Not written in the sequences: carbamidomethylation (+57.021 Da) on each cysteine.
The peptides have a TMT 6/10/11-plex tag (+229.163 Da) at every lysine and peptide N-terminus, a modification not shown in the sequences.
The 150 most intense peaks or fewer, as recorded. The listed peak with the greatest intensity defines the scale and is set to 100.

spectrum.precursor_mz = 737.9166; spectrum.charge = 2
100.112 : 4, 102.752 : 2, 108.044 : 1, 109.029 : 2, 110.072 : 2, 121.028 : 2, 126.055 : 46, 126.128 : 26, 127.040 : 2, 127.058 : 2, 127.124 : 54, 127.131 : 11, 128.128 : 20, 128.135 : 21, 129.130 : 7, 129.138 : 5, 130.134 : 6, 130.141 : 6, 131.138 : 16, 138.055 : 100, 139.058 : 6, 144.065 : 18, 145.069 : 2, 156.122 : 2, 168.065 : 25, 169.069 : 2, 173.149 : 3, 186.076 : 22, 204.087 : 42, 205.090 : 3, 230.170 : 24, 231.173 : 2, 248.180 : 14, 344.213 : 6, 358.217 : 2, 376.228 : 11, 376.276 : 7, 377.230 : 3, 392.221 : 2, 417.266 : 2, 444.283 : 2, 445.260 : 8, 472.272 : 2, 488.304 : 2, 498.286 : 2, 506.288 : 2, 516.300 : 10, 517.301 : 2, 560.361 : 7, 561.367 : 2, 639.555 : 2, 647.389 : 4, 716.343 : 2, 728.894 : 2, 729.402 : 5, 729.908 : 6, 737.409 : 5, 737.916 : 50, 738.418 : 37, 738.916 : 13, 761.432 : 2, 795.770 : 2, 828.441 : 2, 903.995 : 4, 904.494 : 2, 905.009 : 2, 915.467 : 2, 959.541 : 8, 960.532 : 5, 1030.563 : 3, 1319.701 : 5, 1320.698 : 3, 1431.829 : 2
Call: NTAPTNSPSK
Reliability: near certain
Mods: only the fixed ones
Monoisotopic mass: 1473.8193 Da
Error: -0.4 ppm
Explained intensity: 51%
Cleavages seen: 7 of 9
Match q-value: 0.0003
Source protein: Fetuin B (FETUB, A0A8C0NZ33)
Protein's organism: Canis lupus
Measured neutral mass: 1473.819 Da
Residues the ladder does not order: P4-T5, P8-S9
Identified fragments:
- 376.276: y1 +K
- 560.361: y3 +PS
- 647.389: y4 +S
- 761.432: y5 +N
- 959.541: y7 +PT
- 1030.563: y8 +A
- 344.213: b1 +N
- 445.260: b2 +T
- 516.300: b3 +A
- 828.441: b6 +PTN
- 915.467: b7 +S
- 498.286: b3-H2O
- 417.266: a2
- 488.304: a3
- 729.402: precursor-NH3²⁺
- 737.916: precursor²⁺
- 230.170: intact tag
- 126.128: reporter ion
- 127.124: reporter ion
- 127.131: reporter ion
- 128.128: reporter ion
- 128.135: reporter ion
- 129.130: reporter ion
- 129.138: reporter ion
- 130.134: reporter ion
- 130.141: reporter ion
- 131.138: reporter ion
- 231.173: intact tag 13C
- 517.301: b3 13C
- 561.367: y3 13C
- 729.908: precursor-NH3²⁺ 13C
- 738.418: precursor²⁺ 13C
- 738.916: precursor²⁺ 13C2

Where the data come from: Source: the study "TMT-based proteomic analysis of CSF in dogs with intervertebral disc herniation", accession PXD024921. The sample derives from Canis lupus familiaris. CSF proteins (35 µg) reduced, alkylated, acetone-precipitated, trypsin-digested, TMT 10-plex labelled with pooled internal standard (131); nano-LC on 50 cm PepMap C18, 120 min gradient, Q Exactive Plus positive DDA Top8. Digest: trypsin. Mass spectrometer: Q Exactive Plus.